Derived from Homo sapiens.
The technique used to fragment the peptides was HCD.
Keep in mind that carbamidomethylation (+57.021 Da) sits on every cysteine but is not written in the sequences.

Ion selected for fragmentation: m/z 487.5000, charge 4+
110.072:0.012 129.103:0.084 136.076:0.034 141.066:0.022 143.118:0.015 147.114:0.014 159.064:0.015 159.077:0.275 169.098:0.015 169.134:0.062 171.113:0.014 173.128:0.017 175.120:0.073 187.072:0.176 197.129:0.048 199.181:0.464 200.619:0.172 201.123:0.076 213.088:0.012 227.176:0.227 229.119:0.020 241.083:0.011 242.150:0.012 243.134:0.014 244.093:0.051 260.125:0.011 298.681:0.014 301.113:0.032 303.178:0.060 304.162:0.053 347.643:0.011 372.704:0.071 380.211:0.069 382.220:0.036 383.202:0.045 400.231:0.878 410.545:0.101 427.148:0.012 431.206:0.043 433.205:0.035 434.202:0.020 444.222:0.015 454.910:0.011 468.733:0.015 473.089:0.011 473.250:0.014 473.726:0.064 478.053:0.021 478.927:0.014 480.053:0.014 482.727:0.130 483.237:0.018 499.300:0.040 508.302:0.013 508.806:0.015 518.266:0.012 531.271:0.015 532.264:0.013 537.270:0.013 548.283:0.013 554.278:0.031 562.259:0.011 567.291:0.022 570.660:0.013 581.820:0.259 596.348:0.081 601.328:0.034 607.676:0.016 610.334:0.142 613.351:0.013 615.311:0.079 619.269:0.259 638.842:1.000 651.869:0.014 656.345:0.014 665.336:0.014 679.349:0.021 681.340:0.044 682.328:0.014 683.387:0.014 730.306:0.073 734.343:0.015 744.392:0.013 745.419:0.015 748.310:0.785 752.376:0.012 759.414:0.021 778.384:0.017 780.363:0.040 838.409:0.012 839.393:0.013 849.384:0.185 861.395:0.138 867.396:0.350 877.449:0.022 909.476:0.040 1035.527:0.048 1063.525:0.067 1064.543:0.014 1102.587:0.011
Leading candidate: [+43.0058]-ERRDAGGPRPESPVPAGR
Certainty: 90%
PTMs: carbamylation on the N-terminus; Chemical formula: C79H131N31O27; Calculated monoisotopic mass: 1945.9831 Da; Matched intensity: 40%; Order not shown by the fragments: E1-R3, D4-A5, P8-R9, P10-E11, A16-G17
Marked peaks: 175.120 -> y1 | 303.178 -> y3 | 400.231 -> y4 | 200.619 -> y4^2 | 499.300 -> y5 | 596.348 -> y6 | 298.681 -> y6^2 | 683.387 -> y7 | 909.476 -> y9 | 581.820 -> y11^2 | 610.334 -> y12^2 | 638.842 -> y13^2 | 243.134 -> b3^2 | 382.220 -> y4-H2O | 383.202 -> y4-NH3 | 601.328 -> y12-H2O^2 | 433.205 -> b8-NH3^2 | 244.093 -> internal-DAG | 301.113 -> internal-DAGG | 567.291 -> internal-PRPES | 201.123 -> y4^2+i